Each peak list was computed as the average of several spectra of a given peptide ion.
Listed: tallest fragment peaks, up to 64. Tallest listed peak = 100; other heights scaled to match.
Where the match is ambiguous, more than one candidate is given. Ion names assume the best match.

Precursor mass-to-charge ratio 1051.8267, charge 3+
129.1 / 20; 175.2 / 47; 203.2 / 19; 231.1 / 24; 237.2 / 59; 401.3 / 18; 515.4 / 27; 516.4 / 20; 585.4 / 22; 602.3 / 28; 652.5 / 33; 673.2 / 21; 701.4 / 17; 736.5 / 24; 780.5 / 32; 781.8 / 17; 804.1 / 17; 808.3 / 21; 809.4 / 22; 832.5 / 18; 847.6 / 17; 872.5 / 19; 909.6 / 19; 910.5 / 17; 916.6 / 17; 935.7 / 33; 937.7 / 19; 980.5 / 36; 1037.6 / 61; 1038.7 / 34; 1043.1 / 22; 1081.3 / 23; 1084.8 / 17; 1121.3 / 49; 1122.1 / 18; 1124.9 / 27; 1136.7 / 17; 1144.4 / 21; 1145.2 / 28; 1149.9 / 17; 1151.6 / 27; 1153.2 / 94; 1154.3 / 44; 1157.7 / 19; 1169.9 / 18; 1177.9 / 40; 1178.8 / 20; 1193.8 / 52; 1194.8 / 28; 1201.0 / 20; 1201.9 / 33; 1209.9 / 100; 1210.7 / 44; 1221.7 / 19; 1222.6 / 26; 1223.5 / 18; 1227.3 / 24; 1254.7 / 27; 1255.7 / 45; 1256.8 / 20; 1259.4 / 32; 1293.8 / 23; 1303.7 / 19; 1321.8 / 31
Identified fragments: 175.2 y1 +R; 401.3 y3 +IL; 515.4 y4 +N; 652.5 y5 +H; 780.5 y6 +Q; 909.6 y7 +E; 1037.6 y8 +Q; 1136.7 y9 +V; 1193.8 y10 +G; 1321.8 y11 +Q; 916.6 y15++; 980.5 y16++ +Q; 1081.3 y18++ +SN; 1124.9 y19++ +S; 1153.2 y20++ +G; 1209.9 y21++ +L; 1259.4 y22++ +V; 736.5 b7; 1303.7 y11-H2O; 1293.8 y23-H2O++; 832.5 b8-NH3; 237.2 a2; 1038.7 y8 iso1; 1194.8 y10 iso1
Call: TYGNNSVLGSSNQSEFM(+15.99)QGVQEQHNILR [99%]
Share of listed intensity explained: 47% | Stretches of unproven order: T1-S6, S11-N12, S14-M17

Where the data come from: The sample comes from Zea mays. Note that fragmentation was by HCD. Fragments were measured at unit resolution, so match them within 0.5 m/z.